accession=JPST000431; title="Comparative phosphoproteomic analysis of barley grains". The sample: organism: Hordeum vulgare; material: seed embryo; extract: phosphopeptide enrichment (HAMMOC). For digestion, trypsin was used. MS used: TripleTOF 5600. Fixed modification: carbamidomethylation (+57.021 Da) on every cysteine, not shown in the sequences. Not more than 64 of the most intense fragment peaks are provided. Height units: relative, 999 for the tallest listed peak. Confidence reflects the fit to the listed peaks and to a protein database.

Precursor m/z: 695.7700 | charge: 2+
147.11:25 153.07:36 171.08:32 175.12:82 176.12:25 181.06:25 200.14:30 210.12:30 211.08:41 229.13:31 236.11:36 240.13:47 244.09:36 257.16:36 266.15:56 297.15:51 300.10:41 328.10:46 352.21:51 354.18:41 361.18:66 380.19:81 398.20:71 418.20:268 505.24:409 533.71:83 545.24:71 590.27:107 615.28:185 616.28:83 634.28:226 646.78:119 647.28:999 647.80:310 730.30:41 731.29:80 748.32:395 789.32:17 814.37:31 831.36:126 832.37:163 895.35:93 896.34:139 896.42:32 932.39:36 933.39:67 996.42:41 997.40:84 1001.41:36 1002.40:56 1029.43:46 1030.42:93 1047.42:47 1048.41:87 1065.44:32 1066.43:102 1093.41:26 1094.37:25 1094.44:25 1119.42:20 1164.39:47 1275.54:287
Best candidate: GGLS(ph)TM(ox)NESGGER (confidence 0.98)
Modified residues: phosphorylation on S4 and oxidation on M6
Formula: C49H84N17O26PS
Calculated mass: 1389.5232 Da
Error: +1.6 ppm
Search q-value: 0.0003
Order not fixed by the main ion series: G1-S4, G11-E12
Ion assignments:
147.11 25 n/a
153.07 36 n/a
171.08 32 n/a
175.12 82 y1
176.12 25 n/a
181.06 25 n/a
200.14 30 a3
210.12 30 b3-H2O
211.08 41 n/a
229.13 31 n/a
236.11 36 n/a
240.13 47 n/a
244.09 36 int(GGE)
257.16 36 n/a
266.15 56 n/a
297.15 51 b4-H3PO4
300.10 41 n/a
328.10 46 n/a
352.21 51 n/a
354.18 41 n/a
361.18 66 y3
380.19 81 n/a
398.20 71 b5-H3PO4
418.20 268 y4
505.24 409 y5
533.71 83 n/a
545.24 71 b6-H3PO4
590.27 107 n/a
615.28 185 n/a
616.28 83 y6-H2O
634.28 226 y6
646.78 119 precursor-H3PO4²⁺
647.28 999 n/a
647.80 310 n/a
730.30 41 y7-H2O
731.29 80 y7-NH3
748.32 395 y7
789.32 17 n/a
814.37 31 n/a
831.36 126 y8-CH4SO
832.37 163 n/a
895.35 93 y8
896.34 139 n/a
896.42 32 n/a
932.39 36 b10-H3PO4
933.39 67 n/a
996.42 41 y9
997.40 84 n/a
1001.41 36 n/a
1002.40 56 n/a
1029.43 46 n/a
1030.42 93 n/a
1047.42 47 n/a
1048.41 87 n/a
1065.44 32 y10-H3PO4
1066.43 102 n/a
1093.41 26 n/a
1094.37 25 n/a
1094.44 25 n/a
1119.42 20 n/a
1164.39 47 n/a
1275.54 287 n/a